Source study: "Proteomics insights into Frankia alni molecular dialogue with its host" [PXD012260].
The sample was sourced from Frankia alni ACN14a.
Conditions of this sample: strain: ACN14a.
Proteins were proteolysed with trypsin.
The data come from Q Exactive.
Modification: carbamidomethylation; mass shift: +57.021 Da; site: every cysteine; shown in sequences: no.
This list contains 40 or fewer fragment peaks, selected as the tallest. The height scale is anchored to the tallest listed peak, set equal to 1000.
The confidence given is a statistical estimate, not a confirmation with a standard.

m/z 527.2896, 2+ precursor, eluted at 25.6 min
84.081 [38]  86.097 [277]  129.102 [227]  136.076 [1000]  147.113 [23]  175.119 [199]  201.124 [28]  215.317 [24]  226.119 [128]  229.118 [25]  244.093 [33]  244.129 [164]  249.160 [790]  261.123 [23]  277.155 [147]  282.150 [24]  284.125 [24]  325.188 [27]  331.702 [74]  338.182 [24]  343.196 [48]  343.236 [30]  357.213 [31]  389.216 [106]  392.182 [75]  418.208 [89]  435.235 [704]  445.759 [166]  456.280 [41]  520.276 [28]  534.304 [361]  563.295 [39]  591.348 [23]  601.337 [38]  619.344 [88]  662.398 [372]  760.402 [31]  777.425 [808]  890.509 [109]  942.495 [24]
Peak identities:
175.119,y1
338.182,y2
435.235,y3
534.304,y4
662.398,y5
331.702,y5^2
777.425,y6
389.216,y6^2
890.509,y7
445.759,y7^2
277.155,b2
392.182,b3
520.276,b4
619.344,b5
418.208,y3-17
760.402,y6-17
601.337,b5-18
249.160,a2
591.348,a5
201.124,int(LD-28)
229.118,int(LD)
244.129,int(DK)
261.123,int(PY)
343.196,int(DKV)
357.213,int(LDK)
456.280,int(LDKV)
84.081,K-17 immonium
86.097,L/I immonium
136.076,Y immonium
First choice: YLDKVPYR
Confidence: 99%
Formula: C50H76N12O13
Theoretical neutral mass: 1052.5655 Da
Precursor error: -0.8 ppm
Matched intensity: 91%
Bond coverage: 7 of 7
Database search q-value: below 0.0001
Protein: Transketolase (TK) (tktB, Q0RP63)
Protein positions: 101-108
Taxon: Frankia alni